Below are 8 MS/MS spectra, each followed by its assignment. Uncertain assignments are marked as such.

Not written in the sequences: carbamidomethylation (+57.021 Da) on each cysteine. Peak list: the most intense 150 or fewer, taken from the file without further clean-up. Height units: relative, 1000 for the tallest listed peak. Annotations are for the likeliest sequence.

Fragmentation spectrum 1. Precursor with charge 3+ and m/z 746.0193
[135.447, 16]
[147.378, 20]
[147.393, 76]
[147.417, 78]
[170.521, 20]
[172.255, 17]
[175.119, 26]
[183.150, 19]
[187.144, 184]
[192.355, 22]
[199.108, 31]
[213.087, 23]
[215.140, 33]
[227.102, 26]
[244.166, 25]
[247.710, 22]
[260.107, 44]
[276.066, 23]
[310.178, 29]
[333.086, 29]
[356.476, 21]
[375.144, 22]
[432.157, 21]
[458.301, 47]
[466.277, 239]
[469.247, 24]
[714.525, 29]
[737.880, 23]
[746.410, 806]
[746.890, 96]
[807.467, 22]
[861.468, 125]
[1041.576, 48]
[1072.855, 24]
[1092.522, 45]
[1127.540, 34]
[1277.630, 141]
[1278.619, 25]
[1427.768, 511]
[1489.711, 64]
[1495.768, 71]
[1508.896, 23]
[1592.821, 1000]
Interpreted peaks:
- 1592.821: y(14)
- 466.277: y(4)
- 1495.768: y(13)
- 1041.576: y(9)
- 260.107: b(2)
- 199.108: internal PE-CO
- 333.086: internal CDG
- 227.102: internal PE
- 175.119: y(1)
- 213.087: internal PD
- 276.066: internal CD
- 807.467: y(7)
- 432.157: b(4)
Rank 1: VCDGPDPPENNPHEIVPPPR, probability 45%; or VCDGPDPPENNPHELVPPPR, probability 45%
These differ only by I and L, which have the same mass.

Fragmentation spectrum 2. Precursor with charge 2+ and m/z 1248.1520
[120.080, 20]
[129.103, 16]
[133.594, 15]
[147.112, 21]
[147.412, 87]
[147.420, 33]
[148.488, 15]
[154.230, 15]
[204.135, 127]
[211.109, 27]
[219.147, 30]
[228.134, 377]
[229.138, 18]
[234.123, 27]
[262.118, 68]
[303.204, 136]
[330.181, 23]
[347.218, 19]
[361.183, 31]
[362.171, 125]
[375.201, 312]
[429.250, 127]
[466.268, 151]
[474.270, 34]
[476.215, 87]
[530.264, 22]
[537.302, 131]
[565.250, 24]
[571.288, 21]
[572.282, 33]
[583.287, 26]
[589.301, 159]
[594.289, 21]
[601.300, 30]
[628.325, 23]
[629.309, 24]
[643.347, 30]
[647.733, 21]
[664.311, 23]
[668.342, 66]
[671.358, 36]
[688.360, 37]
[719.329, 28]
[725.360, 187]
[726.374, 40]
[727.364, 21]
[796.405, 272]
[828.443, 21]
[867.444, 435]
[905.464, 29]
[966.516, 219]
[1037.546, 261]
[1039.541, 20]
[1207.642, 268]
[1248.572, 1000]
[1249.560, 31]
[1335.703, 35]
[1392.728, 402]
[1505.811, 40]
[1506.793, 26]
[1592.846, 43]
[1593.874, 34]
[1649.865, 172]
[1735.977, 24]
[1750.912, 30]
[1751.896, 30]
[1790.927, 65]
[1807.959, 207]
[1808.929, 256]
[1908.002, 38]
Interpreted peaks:
- 867.444: y(9)
- 1392.728: y(15)
- 228.134: b(2)
- 375.201: b(3)
- 796.405: y(8)
- 1207.642: y(13)
- 1037.546: y(11)
- 966.516: y(10)
- 1807.959: y(20)
- 725.360: y(7)
- 1649.865: y(18)
- 589.301: b(5)
- 466.268: y(4)
- 303.204: y(3)
- 537.302: y(5)
- 204.135: y(2)
- 362.171: internal FVD
- 476.215: internal NFVD
- 262.118: internal NF
- 668.342: y(6)
- 1790.927: y(20)-NH3
- 1592.846: y(17)
- 1505.811: y(16)
- 688.360: b(6)
- 1335.703: y(14)
- 474.270: b(4)
- 1750.912: y(19)
- 211.109: b(2)-NH3
- 234.123: internal NF-CO
- 147.112: y(1)
- 571.288: b(5)-H2O
- 727.364: b(7)-H2O
- 120.080: F immonium
- 229.138: b(2) M+1
- 129.103: y(1)-H2O
Rank 1: LNFVDVGTGSLGQGLAVAAGMAYVGK, probability 99%
Mods: none; Chemical formula: C111H179N29O34S

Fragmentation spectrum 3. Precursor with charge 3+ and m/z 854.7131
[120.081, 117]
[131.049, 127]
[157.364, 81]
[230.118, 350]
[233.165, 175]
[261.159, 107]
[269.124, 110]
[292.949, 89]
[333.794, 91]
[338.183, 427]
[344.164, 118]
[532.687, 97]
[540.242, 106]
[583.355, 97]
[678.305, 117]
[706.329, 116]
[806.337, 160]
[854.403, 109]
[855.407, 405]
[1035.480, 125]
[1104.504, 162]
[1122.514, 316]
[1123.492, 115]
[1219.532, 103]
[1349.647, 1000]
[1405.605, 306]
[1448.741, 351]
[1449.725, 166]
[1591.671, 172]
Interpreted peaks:
- 338.183: y(2)
- 1405.605: y(11)
- 1591.671: y(13)
- 1104.504: y(9)
- 806.337: y(6)
- 1123.492: y(22)-NH3++
- 540.242: y(4)
- 1219.532: y(10)
Rank 1: GGGAGAAASASAAAGEWDNAIEHSDYR, probability 90%
Mods: none; Chemical formula: C106H156N34O41

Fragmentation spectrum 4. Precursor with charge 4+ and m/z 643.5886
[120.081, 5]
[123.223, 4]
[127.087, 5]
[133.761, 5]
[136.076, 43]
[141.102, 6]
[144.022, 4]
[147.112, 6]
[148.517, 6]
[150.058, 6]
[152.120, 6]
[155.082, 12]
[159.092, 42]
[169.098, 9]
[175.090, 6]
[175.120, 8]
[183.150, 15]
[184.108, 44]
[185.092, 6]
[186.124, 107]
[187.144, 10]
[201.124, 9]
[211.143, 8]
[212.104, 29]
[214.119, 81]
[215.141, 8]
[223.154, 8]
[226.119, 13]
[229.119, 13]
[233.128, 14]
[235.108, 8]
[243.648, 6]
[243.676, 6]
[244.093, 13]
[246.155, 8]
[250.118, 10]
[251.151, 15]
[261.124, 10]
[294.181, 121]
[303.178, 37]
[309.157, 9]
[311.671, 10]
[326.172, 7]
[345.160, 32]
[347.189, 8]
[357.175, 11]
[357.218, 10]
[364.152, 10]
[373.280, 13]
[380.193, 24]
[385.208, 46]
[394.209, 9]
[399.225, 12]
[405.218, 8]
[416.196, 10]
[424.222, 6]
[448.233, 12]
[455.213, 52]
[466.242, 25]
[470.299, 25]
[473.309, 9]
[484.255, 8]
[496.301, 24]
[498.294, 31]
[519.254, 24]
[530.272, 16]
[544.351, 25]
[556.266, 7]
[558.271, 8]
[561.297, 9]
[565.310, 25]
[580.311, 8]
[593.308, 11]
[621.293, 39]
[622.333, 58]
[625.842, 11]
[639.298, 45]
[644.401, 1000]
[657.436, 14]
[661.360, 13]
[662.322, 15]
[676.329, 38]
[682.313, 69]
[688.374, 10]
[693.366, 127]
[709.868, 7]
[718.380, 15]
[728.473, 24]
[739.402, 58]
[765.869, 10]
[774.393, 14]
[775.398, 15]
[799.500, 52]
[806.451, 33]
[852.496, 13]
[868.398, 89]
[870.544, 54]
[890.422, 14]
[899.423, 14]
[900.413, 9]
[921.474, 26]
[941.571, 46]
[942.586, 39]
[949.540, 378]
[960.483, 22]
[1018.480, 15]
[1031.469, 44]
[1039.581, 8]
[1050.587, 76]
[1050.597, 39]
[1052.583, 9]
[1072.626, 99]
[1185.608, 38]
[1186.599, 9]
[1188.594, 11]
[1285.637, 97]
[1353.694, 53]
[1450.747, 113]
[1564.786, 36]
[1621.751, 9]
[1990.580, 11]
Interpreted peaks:
- 949.540: y(8)
- 693.366: b(7)
- 1050.587: y(9)
- 739.402: y(6)
- 622.333: b(6)
- 159.092: W immonium
- 806.451: b(8)
- 921.474: b(9)
- 466.242: b(4)
- 565.310: b(5)
- 496.301: y(4)
- 251.151: b(2)
- 852.496: y(7)
- 448.233: b(4)-H2O
- 357.175: internal LDQ
- 688.374: y(12)-H2O++
- 311.671: b(6)++
- 347.189: b(7)++
- 175.120: y(1)
- 223.154: a(2)
- 246.155: y(2)
Rank 1: HLSQVGALDQEETLTPLGWHLAR, probability 99%
Mods: none; Chemical formula: C114H179N33O35; Source protein: RNA helicase (LOC113493060, A0A7E5VED3); Species: Trichoplusia ni

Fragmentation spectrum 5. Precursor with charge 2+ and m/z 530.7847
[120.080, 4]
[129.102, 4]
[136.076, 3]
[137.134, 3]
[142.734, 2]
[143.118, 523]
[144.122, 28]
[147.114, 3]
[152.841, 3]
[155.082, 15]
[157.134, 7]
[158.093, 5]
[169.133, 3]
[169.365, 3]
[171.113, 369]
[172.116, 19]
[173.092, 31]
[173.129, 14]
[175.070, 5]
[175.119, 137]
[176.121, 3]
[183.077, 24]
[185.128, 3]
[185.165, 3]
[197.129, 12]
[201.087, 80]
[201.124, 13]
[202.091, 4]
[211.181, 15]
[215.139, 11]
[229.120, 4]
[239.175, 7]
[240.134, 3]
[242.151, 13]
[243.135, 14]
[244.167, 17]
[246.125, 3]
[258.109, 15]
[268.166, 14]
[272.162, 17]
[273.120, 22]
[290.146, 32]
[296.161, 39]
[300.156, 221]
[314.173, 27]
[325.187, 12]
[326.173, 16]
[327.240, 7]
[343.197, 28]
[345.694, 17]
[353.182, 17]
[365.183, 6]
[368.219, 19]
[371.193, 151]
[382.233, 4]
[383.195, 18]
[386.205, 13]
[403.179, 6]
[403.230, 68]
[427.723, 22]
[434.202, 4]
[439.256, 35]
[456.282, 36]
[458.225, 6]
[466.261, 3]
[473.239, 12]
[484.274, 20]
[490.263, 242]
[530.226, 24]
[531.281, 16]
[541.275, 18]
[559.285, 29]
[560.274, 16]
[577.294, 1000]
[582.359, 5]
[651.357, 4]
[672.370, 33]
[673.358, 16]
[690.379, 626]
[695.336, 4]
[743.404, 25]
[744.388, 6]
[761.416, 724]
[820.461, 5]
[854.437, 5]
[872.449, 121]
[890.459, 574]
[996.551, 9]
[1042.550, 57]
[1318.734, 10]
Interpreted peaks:
- 577.294: y(5)
- 761.416: y(7)
- 690.379: y(6)
- 890.459: y(8)
- 143.118: a(2)
- 171.113: b(2)
- 490.263: y(4)
- 300.156: b(3)
- 371.193: b(4)
- 175.119: y(1)
- 872.449: y(8)-H2O
- 201.087: internal EA
- 403.230: y(3)
- 296.161: internal LEA-H2O
- 456.282: a(5)
- 672.370: y(6)-H2O
- 290.146: y(2)
- 173.092: internal EA-CO
- 559.285: y(5)-H2O
- 343.197: a(4)
- 144.122: a(2) M+1
- 314.173: internal LEA
- 743.404: y(7)-H2O
- 183.077: internal EA-H2O
- 273.120: y(2)-NH3
- 484.274: b(5)
- 172.116: b(2) M+1
- 353.182: b(4)-H2O
- 345.694: y(6)++
- 272.162: a(3)
- 673.358: y(6)-NH3
- 243.135: internal LE
- 173.129: internal LS-CO
- 201.124: internal LS
- 386.205: y(3)-NH3
- 473.239: y(4)-NH3
- 215.139: internal LE-CO
- 157.134: internal AL-CO
- 744.388: y(7)-NH3
- 158.093: y(1)-NH3
- 175.070: internal SS
- 229.120: internal LD
- 202.091: internal EA M+1
- 176.121: y(1) M+1
- 185.128: internal AL
Rank 1: GLEALSSLDR, probability 99%
Mods: none; Chemical formula: C44H77N13O17

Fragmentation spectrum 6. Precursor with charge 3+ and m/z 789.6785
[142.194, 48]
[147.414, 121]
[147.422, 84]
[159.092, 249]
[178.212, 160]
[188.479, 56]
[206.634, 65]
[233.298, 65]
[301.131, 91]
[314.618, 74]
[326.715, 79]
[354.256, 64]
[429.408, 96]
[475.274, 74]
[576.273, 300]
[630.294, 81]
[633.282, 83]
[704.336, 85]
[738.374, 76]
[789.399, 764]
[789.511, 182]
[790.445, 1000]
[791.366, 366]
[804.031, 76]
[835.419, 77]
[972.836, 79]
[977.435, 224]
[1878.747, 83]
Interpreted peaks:
- 791.366: y(8)
- 576.273: y(6)
- 159.092: W immonium
- 977.435: y(9)
- 301.131: b(2)
- 704.336: y(7)
- 630.294: b(5)
Rank 1: YHESLNQSTNDTWSQGNSGNK, probability 90%
Mods: none; Chemical formula: C97H143N31O39; Source protein: non-specific serine/threonine protein kinase (LOC113498229, A0A7E5W023); Species: Trichoplusia ni

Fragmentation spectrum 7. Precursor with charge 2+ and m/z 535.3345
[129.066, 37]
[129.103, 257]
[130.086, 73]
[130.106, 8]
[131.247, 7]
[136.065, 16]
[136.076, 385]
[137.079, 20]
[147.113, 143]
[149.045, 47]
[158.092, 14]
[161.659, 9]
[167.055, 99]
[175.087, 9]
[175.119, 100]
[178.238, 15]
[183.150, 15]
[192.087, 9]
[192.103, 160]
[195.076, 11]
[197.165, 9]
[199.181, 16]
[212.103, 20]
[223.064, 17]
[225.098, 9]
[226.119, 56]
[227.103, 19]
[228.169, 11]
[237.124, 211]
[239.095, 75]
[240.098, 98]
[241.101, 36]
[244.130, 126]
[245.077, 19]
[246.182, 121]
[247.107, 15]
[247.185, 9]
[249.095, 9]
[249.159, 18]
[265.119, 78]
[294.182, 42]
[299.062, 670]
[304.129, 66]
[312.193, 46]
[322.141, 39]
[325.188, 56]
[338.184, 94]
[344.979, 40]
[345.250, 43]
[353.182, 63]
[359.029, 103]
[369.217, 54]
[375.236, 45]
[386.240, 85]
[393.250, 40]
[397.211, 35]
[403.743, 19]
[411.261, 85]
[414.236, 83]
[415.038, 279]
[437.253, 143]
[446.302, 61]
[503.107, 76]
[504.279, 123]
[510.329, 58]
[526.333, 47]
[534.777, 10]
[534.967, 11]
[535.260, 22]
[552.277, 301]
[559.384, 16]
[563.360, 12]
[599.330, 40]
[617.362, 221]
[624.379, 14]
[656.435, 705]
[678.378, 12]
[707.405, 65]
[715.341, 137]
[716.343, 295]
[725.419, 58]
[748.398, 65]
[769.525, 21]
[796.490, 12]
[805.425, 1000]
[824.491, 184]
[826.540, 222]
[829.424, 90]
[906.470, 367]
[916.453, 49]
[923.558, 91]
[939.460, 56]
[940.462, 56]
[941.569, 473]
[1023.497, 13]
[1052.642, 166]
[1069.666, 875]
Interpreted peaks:
- 1069.666: prec
- 656.435: y(6)
- 941.569: y(9)
- 129.103: y(1)-H2O
- 826.540: y(8)
- 824.491: b(8)
- 147.113: y(1)
- 244.130: b(2)
- 246.182: y(2)
- 923.558: b(9)
- 411.261: internal PLTV
- 386.240: a(4)
- 414.236: b(4)
- 130.086: y(1)-NH3
- 707.405: b(7)-H2O
- 446.302: y(4)
- 725.419: b(7)
- 510.329: internal PLTVV
- 226.119: b(2)-H2O
- 526.333: prec-H2O++
- 312.193: internal PLT
- 345.250: y(3)
- 294.182: internal PLT-H2O
- 397.211: b(4)-NH3
- 769.525: y(7)
- 227.103: b(2)-NH3
- 403.743: b(8)-H2O++
- 559.384: y(5)
- 624.379: b(6)
- 796.490: a(8)
- 228.169: y(2)-H2O
- 247.185: y(2) M+1
- 130.106: y(1)-H2O M+1
Rank 1: KDGIPLTVVK, probability 99%
Mods: none; Chemical formula: C49H88N12O14; Source protein: Probable arginine--tRNA ligase, cytoplasmic (LOC113497820, A0A7E5VYG1); Species: Trichoplusia ni

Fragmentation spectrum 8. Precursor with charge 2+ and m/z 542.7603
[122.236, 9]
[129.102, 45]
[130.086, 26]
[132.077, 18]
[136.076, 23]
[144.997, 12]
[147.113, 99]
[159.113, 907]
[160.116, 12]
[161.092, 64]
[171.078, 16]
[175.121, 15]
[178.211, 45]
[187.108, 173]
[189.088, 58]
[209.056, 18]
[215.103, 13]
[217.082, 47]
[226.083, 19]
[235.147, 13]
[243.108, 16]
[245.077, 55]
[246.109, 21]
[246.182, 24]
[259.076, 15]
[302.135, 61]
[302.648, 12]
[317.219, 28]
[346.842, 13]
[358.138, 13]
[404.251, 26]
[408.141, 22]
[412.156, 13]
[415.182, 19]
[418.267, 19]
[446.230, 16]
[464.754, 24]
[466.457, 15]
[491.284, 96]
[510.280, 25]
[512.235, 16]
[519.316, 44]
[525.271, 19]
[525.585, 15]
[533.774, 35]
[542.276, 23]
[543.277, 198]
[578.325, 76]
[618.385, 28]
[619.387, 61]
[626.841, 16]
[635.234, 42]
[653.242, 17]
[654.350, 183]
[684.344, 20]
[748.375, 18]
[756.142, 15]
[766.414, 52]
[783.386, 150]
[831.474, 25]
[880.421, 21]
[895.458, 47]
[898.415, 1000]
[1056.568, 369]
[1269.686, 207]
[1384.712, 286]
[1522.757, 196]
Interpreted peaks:
- 898.415: y(8)
- 159.113: a(2)
- 654.350: y(6)
- 187.108: b(2)
- 783.386: y(7)
- 147.113: y(1)
- 491.284: y(5)
- 302.135: b(3)
- 245.077: internal DE
- 217.082: internal DE-CO
- 129.102: y(1)-H2O
- 317.219: y(3)
- 130.086: y(1)-NH3
- 404.251: y(4)
- 246.182: y(2)
- 136.076: Y immonium
- 408.141: internal DEY
- 246.109: internal SSA
- 215.103: internal VD
- 160.116: a(2) M+1
Rank 1: SVDEYSSAVK, probability 99%
Mods: none; Chemical formula: C46H73N11O19; Source protein: Uncharacterized protein (LOC113508748, A0A7E5X534); Species: Trichoplusia ni

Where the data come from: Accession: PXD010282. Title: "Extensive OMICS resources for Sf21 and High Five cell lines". Species listed for the study: Spodoptera frugiperda and Trichoplusia ni. enzyme=trypsin. Fragment peaks have been charge-reduced to 1+ wherever their charge could be determined.